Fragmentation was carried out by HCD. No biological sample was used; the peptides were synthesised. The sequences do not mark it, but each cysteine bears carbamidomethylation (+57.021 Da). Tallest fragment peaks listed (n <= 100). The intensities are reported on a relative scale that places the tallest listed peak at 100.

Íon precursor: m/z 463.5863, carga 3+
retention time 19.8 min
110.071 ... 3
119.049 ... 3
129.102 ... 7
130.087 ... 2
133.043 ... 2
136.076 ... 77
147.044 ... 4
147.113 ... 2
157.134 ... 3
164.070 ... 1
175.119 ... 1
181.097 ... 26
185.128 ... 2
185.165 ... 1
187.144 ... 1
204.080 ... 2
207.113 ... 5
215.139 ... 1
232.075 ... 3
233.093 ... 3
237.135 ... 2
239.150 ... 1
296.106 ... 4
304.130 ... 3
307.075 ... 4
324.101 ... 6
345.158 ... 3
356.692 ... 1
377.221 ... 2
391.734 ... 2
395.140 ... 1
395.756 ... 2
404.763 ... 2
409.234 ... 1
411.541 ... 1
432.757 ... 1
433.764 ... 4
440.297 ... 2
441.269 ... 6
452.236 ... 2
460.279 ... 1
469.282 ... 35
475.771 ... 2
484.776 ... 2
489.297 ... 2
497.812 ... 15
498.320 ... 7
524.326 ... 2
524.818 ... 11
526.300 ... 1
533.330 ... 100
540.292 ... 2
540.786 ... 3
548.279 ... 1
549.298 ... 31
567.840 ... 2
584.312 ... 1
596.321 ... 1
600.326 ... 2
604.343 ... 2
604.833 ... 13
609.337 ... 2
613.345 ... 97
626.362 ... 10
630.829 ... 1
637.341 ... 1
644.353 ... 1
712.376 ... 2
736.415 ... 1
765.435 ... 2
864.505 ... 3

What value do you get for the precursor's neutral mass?
With 1.00728 as the proton mass, (m/z − 1.00728) × 3 = 1387.737 Da.

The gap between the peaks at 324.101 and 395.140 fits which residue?
The separation is 71.039, consistent with alanine (A) at residue mass 71.037.

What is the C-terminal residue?
Lysine (K)

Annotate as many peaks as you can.
y1 +K at 147.113, y5 at 626.362, y6 2+ +R at 391.734, y7 2+ +V at 441.269, y8 2+ +I at 497.812, y9 2+ +A at 533.330, y10 2+ +C at 613.345, y10 3+ at 409.234, b2 +YC at 324.101, b3 +A at 395.140, y1-H2O at 129.102, y1-NH3 at 130.087, y5-NH3 at 609.337, y6-NH3 at 765.435, y7-NH3 at 864.505, y7-NH3 2+ at 432.757, y8-NH3 2+ at 489.297, y9-H2O 2+ at 524.326, y9-NH3 2+ at 524.818, y10-H2O 2+ at 604.343, y10-NH3 2+ at 604.833, a2 at 296.106, AI-CO internal at 157.134, AI internal at 185.128, CA-CO internal at 204.080, CA internal at 232.075, CAI internal at 345.158, AIVR internal at 440.297, imm C(cam) at 133.043, imm Y at 136.076

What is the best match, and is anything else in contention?
* YCAIVRPPREK (near certain)